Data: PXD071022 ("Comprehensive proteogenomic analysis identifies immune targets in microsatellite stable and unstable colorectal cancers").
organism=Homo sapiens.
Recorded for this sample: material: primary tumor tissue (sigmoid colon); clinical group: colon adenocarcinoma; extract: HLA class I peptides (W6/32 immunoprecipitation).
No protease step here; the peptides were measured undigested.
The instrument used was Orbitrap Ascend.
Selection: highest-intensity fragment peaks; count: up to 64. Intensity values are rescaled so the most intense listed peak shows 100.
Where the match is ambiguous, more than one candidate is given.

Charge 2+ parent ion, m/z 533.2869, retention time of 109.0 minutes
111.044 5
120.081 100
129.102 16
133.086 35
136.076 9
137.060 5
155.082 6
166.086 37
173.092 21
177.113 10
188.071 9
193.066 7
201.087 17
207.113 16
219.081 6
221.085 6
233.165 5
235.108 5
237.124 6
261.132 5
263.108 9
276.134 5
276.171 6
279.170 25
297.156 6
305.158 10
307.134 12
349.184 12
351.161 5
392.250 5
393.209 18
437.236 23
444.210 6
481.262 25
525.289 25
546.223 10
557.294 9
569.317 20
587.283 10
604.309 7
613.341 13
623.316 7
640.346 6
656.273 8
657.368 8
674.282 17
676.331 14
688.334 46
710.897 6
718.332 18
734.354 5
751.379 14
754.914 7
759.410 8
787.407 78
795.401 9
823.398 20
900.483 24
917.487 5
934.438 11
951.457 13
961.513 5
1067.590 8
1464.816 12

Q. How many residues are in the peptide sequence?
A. 9 amino acid residues.

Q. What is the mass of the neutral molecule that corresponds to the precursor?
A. The expression (m/z − 1.00728) × 2 evaluates to 1064.559 Da.

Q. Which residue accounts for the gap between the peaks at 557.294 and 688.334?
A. The spacing of 131.040 matches methionine (M), whose residue mass is 131.040.

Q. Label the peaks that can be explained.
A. {"120.081": "F immonium", "166.086": "y1", "279.170": "y2", "444.210": "b4", "557.294": "b5", "688.334": "b6", "759.410": "a7", "787.407": "b7", "900.483": "b8"}

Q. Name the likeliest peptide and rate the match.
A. KEADIMVLF
Match probability: 99%
Alternatives: nothing close

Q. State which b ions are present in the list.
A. b4, b5, b6, b7 and b8.

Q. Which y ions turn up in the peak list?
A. y1 and y2.

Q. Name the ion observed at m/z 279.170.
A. The peak at m/z 279.170 is the ion y2, which here means the last 2 residues (LF), charge 1+.